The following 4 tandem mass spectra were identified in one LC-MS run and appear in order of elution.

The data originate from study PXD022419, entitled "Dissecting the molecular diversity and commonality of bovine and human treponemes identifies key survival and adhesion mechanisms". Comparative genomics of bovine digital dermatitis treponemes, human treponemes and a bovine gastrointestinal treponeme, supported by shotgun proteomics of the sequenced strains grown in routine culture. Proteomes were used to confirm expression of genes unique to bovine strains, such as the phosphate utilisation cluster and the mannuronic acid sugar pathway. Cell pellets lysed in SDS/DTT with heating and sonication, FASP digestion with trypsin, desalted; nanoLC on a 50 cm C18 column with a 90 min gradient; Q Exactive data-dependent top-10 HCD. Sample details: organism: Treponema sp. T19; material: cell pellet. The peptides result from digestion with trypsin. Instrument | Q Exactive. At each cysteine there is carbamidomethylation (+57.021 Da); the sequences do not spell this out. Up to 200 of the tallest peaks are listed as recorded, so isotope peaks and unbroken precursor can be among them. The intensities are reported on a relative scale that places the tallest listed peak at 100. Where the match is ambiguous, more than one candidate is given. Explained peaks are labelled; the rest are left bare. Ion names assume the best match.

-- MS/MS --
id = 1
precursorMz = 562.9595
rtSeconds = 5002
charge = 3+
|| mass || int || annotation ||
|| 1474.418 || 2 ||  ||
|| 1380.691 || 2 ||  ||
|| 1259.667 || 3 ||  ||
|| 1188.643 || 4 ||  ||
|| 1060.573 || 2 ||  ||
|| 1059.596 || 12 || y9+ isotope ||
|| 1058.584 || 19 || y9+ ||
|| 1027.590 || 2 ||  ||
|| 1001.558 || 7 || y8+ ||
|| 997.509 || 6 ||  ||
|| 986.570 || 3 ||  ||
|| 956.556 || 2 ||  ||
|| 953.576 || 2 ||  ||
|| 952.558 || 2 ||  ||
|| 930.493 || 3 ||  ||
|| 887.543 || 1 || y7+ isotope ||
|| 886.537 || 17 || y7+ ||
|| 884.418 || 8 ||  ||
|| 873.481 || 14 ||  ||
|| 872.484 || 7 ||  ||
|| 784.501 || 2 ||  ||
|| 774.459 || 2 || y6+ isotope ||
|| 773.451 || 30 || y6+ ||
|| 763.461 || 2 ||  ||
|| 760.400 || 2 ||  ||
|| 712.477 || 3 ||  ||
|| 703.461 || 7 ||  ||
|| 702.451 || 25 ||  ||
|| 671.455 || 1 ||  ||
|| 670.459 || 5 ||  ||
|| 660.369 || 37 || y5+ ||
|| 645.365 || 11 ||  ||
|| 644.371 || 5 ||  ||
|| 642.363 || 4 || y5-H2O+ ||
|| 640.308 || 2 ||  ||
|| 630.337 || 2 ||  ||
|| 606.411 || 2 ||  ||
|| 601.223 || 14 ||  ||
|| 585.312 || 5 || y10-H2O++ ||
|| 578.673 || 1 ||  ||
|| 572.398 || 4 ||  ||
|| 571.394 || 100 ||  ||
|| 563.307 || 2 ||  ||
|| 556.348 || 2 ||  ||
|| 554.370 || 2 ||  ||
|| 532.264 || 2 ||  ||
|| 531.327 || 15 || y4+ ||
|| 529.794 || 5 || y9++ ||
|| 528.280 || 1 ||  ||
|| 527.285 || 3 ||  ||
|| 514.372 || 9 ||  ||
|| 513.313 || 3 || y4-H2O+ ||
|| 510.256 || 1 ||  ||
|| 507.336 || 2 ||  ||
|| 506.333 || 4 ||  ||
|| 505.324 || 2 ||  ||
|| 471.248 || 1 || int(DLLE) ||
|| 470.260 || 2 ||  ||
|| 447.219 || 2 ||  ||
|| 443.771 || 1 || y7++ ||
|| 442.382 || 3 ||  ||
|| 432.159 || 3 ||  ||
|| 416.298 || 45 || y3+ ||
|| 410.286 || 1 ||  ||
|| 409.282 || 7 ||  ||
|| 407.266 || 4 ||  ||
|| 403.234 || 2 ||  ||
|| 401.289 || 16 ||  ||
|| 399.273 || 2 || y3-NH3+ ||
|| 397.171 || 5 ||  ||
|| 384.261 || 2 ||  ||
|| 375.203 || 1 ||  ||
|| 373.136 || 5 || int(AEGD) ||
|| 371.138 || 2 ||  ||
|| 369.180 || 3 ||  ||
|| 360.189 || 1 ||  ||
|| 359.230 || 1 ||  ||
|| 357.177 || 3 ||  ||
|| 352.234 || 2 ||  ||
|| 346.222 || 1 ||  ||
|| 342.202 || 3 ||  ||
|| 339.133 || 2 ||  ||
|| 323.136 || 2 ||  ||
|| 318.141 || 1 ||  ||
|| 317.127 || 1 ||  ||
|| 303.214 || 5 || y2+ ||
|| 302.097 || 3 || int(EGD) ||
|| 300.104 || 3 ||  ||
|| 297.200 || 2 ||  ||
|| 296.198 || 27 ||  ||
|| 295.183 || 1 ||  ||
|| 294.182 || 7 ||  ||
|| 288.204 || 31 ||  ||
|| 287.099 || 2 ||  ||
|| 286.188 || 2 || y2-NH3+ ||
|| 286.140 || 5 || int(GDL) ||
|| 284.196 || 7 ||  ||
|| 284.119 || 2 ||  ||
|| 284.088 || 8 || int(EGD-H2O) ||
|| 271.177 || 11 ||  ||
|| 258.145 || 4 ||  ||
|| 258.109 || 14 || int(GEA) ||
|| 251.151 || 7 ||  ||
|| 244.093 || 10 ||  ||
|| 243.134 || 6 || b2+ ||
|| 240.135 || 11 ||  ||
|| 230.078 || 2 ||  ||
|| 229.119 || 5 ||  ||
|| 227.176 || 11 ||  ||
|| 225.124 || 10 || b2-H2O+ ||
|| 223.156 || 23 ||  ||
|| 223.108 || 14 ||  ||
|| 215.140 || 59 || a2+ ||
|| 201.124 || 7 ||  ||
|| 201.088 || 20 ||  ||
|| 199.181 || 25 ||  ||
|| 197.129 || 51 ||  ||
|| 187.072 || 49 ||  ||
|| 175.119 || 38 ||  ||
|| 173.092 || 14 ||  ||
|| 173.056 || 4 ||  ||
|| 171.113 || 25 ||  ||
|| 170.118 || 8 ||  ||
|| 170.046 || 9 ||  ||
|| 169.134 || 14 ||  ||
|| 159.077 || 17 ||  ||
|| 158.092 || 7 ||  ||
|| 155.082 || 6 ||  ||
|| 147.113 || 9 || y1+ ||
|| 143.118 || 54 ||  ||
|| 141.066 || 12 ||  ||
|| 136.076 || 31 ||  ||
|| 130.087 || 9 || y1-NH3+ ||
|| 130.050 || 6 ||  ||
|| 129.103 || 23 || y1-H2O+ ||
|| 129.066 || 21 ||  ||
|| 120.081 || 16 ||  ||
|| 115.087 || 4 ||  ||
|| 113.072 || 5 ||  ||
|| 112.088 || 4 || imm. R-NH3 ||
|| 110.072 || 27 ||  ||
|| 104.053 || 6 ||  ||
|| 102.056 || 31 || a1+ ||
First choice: EIGEAEGDLLEDIRK
Match confidence: high, 99%
Precursor mass error: +5.6 ppm
Explained intensity: 28%
Measured neutral mass: 1685.857 Da
Probable co-eluting peptide: LLDQGMAGDNVGLLLR (3+, m/z 562.31): y1+ 175.12, b2+ 227.18, y2+ 288.20, b3+ 342.20, y3+ 401.29, b4+ 470.26, y4+ 514.37, b5+ 527.29, y5+ 571.39, y6+ 670.46, y7+ 784.50, y9+ 956.56, y10+ 1027.59

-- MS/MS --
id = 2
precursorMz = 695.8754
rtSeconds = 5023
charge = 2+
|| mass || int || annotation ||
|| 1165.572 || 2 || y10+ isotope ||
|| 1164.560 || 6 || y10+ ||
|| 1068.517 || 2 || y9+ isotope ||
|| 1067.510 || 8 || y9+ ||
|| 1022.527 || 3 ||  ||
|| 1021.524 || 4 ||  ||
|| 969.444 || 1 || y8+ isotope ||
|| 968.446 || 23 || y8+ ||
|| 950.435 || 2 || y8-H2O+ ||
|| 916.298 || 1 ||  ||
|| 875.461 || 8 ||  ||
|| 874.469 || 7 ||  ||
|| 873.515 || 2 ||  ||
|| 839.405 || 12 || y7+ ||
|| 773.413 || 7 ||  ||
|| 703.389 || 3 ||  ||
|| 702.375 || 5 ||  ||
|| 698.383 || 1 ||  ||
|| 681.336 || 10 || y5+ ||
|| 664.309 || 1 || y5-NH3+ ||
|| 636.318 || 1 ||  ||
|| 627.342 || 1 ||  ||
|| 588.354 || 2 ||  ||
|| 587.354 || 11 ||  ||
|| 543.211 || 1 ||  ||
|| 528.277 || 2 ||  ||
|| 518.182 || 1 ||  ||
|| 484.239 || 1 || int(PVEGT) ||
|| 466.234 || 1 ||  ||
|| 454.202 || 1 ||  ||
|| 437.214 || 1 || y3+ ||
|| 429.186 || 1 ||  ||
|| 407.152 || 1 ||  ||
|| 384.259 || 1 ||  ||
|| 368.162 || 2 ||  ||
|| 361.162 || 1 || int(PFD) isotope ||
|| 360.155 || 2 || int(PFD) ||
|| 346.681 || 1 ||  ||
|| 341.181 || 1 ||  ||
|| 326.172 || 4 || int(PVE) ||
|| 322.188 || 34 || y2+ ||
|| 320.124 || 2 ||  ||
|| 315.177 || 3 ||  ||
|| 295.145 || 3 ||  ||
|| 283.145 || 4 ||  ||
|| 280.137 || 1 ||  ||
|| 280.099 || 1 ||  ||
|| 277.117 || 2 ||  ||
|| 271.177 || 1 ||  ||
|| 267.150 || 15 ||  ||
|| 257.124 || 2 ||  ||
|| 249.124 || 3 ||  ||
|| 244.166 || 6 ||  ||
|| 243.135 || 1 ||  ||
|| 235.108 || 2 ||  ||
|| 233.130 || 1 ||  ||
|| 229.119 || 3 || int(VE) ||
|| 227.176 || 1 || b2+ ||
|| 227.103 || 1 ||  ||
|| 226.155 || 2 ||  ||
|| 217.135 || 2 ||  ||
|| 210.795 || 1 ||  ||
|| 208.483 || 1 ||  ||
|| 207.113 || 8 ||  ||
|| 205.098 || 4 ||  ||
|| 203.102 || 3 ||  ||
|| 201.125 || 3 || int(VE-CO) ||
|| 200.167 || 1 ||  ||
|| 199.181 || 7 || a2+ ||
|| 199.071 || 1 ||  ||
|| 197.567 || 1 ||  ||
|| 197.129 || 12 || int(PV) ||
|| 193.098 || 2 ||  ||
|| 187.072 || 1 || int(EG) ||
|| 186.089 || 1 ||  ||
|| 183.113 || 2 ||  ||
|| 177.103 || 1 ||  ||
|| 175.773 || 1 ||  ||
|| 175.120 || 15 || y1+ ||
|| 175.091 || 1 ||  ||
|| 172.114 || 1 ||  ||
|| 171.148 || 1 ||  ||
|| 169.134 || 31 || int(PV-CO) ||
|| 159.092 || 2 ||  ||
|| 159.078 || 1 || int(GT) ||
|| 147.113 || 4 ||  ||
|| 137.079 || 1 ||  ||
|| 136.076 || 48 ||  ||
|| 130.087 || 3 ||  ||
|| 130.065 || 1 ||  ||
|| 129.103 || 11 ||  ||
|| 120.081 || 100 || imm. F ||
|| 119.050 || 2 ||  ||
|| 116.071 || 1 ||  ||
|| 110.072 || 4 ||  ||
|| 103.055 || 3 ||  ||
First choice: LLPVEGTPFDFR
Match confidence: high, 99%
Precursor mass error: +5.0 ppm
Explained intensity: 56%
Measured neutral mass: 1389.736 Da

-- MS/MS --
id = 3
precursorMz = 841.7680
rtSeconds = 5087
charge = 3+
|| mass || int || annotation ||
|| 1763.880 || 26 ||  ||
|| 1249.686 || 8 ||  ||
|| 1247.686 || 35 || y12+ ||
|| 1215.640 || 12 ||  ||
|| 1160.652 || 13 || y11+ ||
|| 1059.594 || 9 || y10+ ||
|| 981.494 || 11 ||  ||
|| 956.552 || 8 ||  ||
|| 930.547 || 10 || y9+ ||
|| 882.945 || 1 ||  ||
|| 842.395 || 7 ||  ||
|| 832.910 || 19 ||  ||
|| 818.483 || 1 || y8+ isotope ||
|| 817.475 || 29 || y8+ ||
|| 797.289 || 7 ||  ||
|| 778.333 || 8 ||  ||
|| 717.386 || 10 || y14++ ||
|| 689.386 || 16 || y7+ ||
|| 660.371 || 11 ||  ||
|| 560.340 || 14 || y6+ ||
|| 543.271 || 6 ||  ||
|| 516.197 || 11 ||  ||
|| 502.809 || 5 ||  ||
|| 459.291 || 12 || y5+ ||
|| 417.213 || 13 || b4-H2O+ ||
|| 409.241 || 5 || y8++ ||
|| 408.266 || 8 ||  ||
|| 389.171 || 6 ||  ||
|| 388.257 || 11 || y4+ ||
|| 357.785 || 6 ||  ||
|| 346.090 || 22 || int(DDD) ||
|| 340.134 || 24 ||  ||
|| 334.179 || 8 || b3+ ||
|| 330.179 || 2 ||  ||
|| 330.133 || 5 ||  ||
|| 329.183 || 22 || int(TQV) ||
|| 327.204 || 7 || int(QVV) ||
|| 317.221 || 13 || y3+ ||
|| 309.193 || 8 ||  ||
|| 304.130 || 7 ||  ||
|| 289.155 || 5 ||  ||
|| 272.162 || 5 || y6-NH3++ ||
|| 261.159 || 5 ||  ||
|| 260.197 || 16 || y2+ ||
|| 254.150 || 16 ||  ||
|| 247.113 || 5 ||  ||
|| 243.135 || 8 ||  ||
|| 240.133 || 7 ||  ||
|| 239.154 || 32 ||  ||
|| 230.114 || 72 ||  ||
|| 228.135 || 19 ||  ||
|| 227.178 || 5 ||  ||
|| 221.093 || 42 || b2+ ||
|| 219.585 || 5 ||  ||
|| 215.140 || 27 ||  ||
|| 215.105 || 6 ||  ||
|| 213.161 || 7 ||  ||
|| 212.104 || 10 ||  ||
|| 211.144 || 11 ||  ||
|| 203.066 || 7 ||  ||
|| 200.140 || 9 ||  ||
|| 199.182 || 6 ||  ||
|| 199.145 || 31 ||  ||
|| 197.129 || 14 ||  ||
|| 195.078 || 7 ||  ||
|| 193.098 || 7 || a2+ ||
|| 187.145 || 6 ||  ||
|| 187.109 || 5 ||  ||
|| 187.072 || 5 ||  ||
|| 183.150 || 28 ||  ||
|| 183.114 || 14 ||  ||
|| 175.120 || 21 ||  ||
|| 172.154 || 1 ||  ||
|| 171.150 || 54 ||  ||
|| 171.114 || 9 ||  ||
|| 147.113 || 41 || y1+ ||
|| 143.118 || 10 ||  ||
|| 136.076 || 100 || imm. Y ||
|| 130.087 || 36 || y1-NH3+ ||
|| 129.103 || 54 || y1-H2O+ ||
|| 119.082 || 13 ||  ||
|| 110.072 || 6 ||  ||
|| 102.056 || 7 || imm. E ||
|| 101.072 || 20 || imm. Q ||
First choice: YGLTQVVVDDDASTELKETAAGLK
Match confidence: high, 99%
Precursor mass error: +2.8 ppm
Explained intensity: 45%
Measured neutral mass: 2522.282 Da

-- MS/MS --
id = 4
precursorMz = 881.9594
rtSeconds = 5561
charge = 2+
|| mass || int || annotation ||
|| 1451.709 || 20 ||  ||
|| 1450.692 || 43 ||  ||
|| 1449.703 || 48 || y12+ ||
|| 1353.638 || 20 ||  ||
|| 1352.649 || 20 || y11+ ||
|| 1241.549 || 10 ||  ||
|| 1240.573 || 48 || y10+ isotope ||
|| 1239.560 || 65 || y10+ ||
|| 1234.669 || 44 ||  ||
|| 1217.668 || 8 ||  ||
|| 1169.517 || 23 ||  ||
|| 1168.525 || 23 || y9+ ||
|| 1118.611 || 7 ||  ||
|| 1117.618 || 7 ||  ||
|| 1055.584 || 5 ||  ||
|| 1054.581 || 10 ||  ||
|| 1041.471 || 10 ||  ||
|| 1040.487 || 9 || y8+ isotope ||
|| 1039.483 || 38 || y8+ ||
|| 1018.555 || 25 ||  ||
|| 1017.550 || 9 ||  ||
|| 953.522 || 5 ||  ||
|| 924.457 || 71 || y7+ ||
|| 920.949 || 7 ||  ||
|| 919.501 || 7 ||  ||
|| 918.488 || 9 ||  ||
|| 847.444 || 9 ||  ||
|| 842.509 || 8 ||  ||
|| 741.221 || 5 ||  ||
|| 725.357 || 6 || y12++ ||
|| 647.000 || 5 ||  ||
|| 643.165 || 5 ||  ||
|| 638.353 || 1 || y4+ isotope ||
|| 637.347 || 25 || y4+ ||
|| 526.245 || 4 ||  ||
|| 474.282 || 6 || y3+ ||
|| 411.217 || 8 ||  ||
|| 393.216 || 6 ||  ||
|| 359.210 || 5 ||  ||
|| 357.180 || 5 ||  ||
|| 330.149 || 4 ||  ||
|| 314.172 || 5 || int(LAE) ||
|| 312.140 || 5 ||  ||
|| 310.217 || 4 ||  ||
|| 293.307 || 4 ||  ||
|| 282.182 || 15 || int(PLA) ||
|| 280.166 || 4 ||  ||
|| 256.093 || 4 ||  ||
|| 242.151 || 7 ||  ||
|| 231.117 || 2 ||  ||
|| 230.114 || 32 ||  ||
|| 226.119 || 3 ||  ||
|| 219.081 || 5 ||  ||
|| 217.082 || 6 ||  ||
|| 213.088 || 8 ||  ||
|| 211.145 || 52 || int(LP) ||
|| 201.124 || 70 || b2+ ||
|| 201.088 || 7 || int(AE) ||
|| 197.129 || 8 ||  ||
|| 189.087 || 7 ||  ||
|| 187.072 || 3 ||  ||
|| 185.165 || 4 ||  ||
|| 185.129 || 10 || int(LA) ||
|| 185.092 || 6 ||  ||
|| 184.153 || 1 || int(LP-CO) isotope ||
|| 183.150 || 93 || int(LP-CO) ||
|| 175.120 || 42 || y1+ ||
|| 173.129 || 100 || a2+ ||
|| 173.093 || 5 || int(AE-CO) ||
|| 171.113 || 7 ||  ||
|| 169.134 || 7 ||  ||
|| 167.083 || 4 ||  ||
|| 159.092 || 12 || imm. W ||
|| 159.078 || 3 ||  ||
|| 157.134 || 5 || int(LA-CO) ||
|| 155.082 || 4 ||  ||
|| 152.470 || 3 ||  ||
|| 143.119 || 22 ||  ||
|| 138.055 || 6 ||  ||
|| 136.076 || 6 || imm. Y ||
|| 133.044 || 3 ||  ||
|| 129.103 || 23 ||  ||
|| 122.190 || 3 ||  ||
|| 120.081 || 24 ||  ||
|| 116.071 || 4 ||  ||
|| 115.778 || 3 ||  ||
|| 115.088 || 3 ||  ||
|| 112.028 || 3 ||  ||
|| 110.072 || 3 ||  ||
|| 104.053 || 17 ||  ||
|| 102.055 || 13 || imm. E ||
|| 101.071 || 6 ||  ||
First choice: SLLPLAEDSAEYWLR
Match confidence: high, 99%
Precursor mass error: +6.0 ppm
Explained intensity: 57%
Measured neutral mass: 1761.904 Da